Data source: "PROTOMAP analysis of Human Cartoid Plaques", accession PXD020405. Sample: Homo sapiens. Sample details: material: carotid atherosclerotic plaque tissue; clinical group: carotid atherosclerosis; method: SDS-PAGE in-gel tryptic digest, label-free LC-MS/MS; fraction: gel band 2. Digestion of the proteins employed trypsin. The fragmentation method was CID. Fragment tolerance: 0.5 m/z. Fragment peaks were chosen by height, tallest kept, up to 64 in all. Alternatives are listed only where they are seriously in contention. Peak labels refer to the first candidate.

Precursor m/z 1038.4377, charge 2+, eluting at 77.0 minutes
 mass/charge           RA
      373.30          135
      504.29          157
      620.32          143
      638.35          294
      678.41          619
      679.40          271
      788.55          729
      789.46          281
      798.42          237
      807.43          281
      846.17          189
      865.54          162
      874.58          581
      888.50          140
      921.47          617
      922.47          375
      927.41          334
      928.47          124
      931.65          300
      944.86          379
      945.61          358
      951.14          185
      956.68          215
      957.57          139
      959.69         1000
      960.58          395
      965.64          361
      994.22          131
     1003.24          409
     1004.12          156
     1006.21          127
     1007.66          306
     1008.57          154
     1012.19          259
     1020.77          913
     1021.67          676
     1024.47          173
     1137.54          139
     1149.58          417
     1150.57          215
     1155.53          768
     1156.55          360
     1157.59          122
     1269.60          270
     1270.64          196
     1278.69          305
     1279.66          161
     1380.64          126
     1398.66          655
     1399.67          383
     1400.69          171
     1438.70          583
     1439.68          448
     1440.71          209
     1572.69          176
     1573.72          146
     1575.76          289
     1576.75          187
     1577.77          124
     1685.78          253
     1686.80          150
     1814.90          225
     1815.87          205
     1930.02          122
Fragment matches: y4 at 504.29, y5 +C[Propionamide] at 678.41, y6 +E at 807.43, y7 +N at 921.47, y9 +DI at 1149.58, y10 +E at 1278.69, y11 +C[Carbamidomethyl] at 1438.70, y12 +H at 1575.76, y12²⁺ at 788.55, y13²⁺ +D at 846.17, y14²⁺ +G at 874.58, y16²⁺ +GL at 959.69, y17²⁺ +S at 1003.24, b7 at 638.35, b8 +C[Carbamidomethyl] at 798.42, b9 +E at 927.41, b11 +DI at 1155.53, b12 +N at 1269.60, b13 +E at 1398.66, b14 +C[Propionamide] at 1572.69, b15 +L at 1685.78, b16 +E at 1814.90, b17²⁺ +D at 965.64, y3-H2O at 373.30, y14-H2O²⁺ at 865.54, y17-H2O²⁺ at 994.22, b7-H2O at 620.32, b10-H2O at 1024.47, b11-H2O at 1137.54, b13-H2O at 1380.64, y5 M+1 at 679.40, y7 M+1 at 922.47, b9 M+1 at 928.47, y9 M+1 at 1150.57, b11 M+1 at 1156.55, b12 M+1 at 1270.64, y10 M+1 at 1279.66, b13 M+1 at 1399.67, y11 M+1 at 1439.68, b14 M+1 at 1573.72, y12 M+1 at 1576.75, b15 M+1 at 1686.80, b16 M+1 at 1815.87
Top candidate: ASGLGDHC[Carbamidomethyl]EDINEC[Propionamide]LEDK [90%]
Modified residues: carbamidomethylation on C8 and propionamide on C14
Molecular formula: C82H130N24O35S2
Precursor error: +1.8 ppm
Explained intensity: 71%
From protein: Latent-transforming growth factor beta-binding protein 1 (LTBP1, Q14766)
Residues: 1152-1169
Species: Homo sapiens
Residues the ladder does not order: G3-L4, D10-I11